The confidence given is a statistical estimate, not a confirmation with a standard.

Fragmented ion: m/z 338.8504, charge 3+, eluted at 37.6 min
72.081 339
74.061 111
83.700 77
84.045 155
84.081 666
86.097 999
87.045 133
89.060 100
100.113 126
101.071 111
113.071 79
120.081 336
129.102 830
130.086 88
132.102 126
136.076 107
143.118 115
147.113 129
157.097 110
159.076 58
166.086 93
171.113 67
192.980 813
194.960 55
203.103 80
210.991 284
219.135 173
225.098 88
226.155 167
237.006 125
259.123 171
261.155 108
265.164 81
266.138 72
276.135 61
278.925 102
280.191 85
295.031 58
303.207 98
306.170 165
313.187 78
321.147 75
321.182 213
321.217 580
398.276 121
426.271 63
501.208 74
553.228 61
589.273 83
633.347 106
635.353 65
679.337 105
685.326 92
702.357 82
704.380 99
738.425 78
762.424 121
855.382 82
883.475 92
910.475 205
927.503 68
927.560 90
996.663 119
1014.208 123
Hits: {"SPKIASHQF": "confident, 98%"}
Mods: none
Mass error: -0.1 ppm
Backbone bonds with an ion: 4 of 8
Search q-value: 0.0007
From protein: Nuclear receptor coactivator 3 (NCOA3, Q9Y6Q9)
Neutral mass: 1013.529 Da
Stretches of unproven order: P2-K3, A5-Q8
Fragment matches: 84.045 immonium Q-NH3, 84.081 immonium K-NH3, 86.097 immonium L/I, 101.071 immonium Q, 120.081 immonium F, 157.097 b3++, 166.086 y1+, 276.135 y2-H2O+, 313.187 b3+, 398.276 a4+, 426.271 b4+, 501.208 y4-NH3+, 589.273 y5+, 685.326 y6-NH3+, 702.357 y6+, 910.475 y8-NH3+, 927.503 y8+

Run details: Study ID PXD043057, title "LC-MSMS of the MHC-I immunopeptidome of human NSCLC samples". Taxon: Homo sapiens. Proteogenomic study of the MHC class I immunopeptidome of primary non-small cell lung cancer tumors, using sample-specific RNA-seq databases to identify MHC I-associated peptides and classify them as mutated or unmutated tumor antigens. All runs are tumor samples from individual patients, some injected twice, with no treatment or control groups. Experimental condition: material: lung tumor tissue; clinical group: non-small cell lung carcinoma; extract: MHC class I immunoprecipitation (W6/32), eluted peptides. The workflow contained no protease digestion step. Tandem mass spectra were obtained on orbitrap.